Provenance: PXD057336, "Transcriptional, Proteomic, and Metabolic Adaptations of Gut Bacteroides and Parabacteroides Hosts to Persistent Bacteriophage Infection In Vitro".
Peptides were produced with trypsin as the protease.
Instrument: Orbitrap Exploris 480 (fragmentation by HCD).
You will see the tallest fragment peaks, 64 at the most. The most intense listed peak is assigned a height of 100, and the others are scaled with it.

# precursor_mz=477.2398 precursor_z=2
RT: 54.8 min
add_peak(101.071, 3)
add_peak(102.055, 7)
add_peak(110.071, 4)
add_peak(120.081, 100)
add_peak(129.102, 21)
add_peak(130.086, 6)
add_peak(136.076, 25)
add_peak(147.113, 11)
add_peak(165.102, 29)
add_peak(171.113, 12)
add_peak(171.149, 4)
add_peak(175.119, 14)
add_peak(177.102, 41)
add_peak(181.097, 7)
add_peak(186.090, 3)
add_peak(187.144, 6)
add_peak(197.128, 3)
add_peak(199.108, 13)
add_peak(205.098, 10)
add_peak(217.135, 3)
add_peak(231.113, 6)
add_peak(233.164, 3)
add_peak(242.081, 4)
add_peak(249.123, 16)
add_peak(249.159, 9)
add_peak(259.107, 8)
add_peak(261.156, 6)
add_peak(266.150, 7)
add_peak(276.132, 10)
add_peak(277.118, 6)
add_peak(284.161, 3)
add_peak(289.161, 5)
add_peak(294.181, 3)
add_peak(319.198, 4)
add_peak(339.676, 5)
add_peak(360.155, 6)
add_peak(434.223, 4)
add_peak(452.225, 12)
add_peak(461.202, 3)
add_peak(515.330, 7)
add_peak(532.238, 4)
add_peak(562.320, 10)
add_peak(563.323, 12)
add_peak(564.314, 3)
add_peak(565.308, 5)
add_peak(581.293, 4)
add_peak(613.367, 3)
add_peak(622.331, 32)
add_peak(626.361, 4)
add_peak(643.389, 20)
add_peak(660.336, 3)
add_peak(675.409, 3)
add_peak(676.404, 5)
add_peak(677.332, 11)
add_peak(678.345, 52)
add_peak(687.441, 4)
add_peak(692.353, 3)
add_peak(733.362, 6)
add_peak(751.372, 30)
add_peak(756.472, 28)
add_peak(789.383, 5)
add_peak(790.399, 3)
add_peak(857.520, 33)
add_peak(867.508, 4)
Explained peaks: 101.071 = Q immonium, 120.081 = F immonium, 129.102 = y1-H2O, 130.086 = y1-NH3, 147.113 = y1, 259.107 = b2-NH3, 276.132 = b2, 319.198 = y3, 339.676 = y6++, 360.155 = int PFD, 434.223 = y4, 461.202 = int PFDT, 532.238 = int PFDTA, 581.293 = y5, 660.336 = y6-H2O, 678.345 = y6, 789.383 = y7-NH3
Putative IDs:
1. FQPFDTAK [very strong]
Elemental formula: C45H64N10O13
Mass error: -0.4 ppm
Backbone bonds with an ion: 5 of 7
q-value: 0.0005
Probably co-isolated: GFEGLYNR [z=2] - 175.119 = y1, 205.098 = b2, 289.161 = y2, 452.225 = y3, 565.308 = y4, 622.331 = y5, 751.372 = y6